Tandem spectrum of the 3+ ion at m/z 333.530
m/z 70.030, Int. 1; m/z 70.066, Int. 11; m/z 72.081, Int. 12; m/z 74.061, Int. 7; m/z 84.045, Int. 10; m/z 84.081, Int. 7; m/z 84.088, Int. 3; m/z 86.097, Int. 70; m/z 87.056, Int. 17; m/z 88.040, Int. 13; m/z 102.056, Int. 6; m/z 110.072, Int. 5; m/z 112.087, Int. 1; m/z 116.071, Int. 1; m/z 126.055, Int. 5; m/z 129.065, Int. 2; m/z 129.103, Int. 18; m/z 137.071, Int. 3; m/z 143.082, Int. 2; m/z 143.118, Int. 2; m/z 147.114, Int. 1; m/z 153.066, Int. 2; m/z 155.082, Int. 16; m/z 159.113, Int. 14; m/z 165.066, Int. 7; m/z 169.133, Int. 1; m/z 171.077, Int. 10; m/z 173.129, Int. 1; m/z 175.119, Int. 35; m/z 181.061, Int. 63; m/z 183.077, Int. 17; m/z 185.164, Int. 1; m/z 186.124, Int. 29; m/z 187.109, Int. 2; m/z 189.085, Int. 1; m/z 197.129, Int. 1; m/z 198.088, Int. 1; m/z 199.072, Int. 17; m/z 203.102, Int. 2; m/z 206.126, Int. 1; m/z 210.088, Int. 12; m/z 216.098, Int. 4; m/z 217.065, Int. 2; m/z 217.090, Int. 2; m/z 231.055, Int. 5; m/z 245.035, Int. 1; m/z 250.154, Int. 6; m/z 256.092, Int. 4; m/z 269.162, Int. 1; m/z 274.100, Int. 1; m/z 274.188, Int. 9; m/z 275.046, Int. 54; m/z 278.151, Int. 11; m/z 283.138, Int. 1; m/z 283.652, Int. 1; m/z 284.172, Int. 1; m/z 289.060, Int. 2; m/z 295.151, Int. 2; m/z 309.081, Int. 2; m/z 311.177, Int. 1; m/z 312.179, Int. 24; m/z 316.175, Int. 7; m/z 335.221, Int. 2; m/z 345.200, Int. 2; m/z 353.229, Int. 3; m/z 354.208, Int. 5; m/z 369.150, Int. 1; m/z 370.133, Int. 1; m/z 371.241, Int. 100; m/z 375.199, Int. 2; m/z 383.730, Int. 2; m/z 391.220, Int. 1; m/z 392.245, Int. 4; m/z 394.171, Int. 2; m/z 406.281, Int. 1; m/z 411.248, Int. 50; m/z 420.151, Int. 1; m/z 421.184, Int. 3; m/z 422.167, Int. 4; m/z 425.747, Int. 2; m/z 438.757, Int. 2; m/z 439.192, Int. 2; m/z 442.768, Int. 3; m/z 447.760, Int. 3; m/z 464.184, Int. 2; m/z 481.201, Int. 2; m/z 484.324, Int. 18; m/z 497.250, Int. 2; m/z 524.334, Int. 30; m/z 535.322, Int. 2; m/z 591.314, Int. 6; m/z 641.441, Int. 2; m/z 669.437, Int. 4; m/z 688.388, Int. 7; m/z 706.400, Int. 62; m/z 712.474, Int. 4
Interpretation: NTNGKIPVR 0.99
Modifications: none
Intensity explained: 40%
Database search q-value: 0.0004
Protein's organism: Homo sapiens
Residues the ladder does not order: G4-K5
Annotation: y1 +R 175.119, y2 +V 274.188, y3 +P 371.241, y3++ 186.124, y4 +I 484.324, y6 +GK 669.437, y6++ 335.221, y7++ +N 392.245, y8++ +T 442.768, b2 +NT 216.098, y3-H2O 353.229, y3-NH3 354.208, y7-NH3++ 383.730, b2-H2O 198.088, b2-NH3 199.072, b4-H2O 369.150, b4-NH3 370.133, b5-H2O 497.250, a1 87.056, Imm-P 70.066, Imm-V 72.081, Imm-T 74.061, Imm-K-NH3 84.081, Imm-L/I 86.097, Imm-R-NH3 112.087

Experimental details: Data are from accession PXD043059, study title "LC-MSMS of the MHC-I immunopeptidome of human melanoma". Taxonomy: Homo sapiens. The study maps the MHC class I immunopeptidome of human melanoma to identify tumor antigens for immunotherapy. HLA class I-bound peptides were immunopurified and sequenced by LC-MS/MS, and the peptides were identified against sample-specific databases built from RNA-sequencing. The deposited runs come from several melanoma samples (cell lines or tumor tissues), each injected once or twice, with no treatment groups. Keep in mind that nobody digested this sample with a protease before measuring it. Instrument: orbitrap.